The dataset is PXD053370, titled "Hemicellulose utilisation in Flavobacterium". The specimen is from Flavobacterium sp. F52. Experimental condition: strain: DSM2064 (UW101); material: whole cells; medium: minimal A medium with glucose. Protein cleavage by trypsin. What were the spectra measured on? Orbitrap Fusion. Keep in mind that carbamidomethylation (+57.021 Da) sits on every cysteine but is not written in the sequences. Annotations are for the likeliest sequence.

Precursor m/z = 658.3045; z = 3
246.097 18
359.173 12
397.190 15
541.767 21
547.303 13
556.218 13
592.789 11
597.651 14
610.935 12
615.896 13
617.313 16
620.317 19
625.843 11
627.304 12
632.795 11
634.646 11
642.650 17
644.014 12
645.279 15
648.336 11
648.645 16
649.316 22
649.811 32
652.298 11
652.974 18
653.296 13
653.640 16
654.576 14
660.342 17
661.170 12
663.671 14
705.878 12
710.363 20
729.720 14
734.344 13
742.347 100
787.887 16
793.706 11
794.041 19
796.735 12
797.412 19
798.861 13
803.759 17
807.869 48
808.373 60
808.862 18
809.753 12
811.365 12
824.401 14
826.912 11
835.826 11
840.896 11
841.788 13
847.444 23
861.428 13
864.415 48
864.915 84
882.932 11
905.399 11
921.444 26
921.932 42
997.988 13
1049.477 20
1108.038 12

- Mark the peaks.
  547.30: y5
710.36: y6
541.77: y9^2
649.32: y11^2
742.35: y12^2
807.87: y13^2
864.42: y14^2
921.44: y15^2
359.17: b3
798.86: y13-H2O^2
652.30: p-H2O^3
808.37: y13^2 iso1
864.92: y14^2 iso1

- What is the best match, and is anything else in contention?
  MNLMWNTDKEYMAGLR
Match probability: 99%